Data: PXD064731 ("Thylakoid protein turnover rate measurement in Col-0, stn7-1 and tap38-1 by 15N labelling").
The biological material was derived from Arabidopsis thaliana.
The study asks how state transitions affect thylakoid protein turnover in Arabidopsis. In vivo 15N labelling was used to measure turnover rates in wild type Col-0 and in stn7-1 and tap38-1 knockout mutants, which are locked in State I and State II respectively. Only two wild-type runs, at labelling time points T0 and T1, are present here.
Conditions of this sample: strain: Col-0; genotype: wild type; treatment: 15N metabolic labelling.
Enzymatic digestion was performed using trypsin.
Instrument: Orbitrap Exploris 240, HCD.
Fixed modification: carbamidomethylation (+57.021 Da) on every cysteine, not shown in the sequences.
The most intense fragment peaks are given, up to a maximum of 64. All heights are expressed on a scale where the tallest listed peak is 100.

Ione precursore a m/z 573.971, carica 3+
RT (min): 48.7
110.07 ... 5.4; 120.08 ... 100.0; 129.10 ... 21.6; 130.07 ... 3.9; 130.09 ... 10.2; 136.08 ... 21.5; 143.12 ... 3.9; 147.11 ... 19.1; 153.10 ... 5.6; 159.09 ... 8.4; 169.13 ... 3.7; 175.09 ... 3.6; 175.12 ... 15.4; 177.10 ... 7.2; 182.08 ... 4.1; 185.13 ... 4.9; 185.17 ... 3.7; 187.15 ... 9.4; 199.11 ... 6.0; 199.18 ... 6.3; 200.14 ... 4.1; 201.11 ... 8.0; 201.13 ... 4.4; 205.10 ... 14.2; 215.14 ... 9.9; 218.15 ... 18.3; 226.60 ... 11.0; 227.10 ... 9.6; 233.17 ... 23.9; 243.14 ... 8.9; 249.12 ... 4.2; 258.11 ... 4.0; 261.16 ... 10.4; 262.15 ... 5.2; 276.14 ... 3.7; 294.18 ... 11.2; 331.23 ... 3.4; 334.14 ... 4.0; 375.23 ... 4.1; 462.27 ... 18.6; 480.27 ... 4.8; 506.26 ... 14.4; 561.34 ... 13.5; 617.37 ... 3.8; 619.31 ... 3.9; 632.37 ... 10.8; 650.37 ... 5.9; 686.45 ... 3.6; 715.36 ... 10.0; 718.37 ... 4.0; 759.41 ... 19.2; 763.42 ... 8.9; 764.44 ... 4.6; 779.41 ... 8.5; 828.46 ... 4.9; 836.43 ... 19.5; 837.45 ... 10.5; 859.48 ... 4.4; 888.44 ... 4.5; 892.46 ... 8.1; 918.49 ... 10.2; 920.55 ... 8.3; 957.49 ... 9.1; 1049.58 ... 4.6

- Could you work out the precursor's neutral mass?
  Computed: 1718.891 Da. Method: (m/z − 1.00728) × 3.

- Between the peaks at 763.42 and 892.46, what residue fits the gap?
  Gap 129.04: glutamate (E), residue mass 129.04.

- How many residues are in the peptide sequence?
  Number of residues: 15.

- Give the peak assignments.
  y1: 175.12
y3: 375.23
y4: 462.27
y5: 561.34
y6: 632.37
b6: 715.36
y7: 763.42
b7: 828.46
y8: 892.46
b8: 957.49

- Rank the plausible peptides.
  1. KTQEEVIEMAVSSIR | secure

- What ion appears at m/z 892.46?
  m/z 892.46 represents y8, namely the last 8 residues (EMAVSSIR), charge 1+.